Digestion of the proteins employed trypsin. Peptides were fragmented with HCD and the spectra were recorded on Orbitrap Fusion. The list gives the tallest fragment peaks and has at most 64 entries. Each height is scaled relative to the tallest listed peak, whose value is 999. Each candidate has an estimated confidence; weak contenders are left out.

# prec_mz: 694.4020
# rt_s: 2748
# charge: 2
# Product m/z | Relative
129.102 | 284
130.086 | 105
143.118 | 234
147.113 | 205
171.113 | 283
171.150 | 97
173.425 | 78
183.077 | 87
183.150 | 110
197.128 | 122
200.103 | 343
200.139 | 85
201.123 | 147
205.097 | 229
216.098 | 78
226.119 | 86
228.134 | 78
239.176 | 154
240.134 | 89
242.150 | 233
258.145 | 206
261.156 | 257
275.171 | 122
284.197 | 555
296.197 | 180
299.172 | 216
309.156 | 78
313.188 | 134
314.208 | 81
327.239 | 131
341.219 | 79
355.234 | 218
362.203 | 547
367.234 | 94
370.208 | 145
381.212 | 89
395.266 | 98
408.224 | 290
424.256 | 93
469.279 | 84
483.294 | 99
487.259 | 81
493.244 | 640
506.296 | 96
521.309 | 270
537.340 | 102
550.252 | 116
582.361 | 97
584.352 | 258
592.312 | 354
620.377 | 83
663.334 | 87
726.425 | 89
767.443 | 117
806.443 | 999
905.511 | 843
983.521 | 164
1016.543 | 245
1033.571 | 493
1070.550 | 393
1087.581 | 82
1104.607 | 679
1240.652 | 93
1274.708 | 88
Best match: LGIAQVLTVMSQK
Confidence in the match: 99%
Modified residues: none; Monoisotopic mass: 1386.7905 Da; Explained intensity: 70%; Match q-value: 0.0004; Source protein: 60S ribosomal protein L35 (BVRB_002490, A0A0J8B4E8); Taxon: Beta vulgaris; Precursor neutral mass: 1386.789 Da
Marked peaks: 147.113 is y1+; 275.171 is y2+; 362.203 is y3+; 493.244 is y4+; 592.312 is y5+; 806.443 is y7+; 905.511 is y8+; 1033.571 is y9+; 1104.607 is y10+; 1274.708 is y12+; 171.113 is b2+; 284.197 is b3+; 355.234 is b4+; 483.294 is b5+; 582.361 is b6+; 129.102 is y1-H2O+; 130.086 is y1-NH3+; 258.145 is y2-NH3+; 1016.543 is y9-NH3+; 1087.581 is y10-NH3+; 143.118 is a2+; 327.239 is a4+; 200.103 is int AQ; 200.139 is int QV-CO; 201.123 is int TV; 216.098 is int SQ; 228.134 is int QV; 242.150 is int GIA; 296.197 is int VLT-H2O; 299.172 is int AQV; 313.188 is int IAQ; 314.208 is int VLT; 341.219 is int QVL; 370.208 is int GIAQ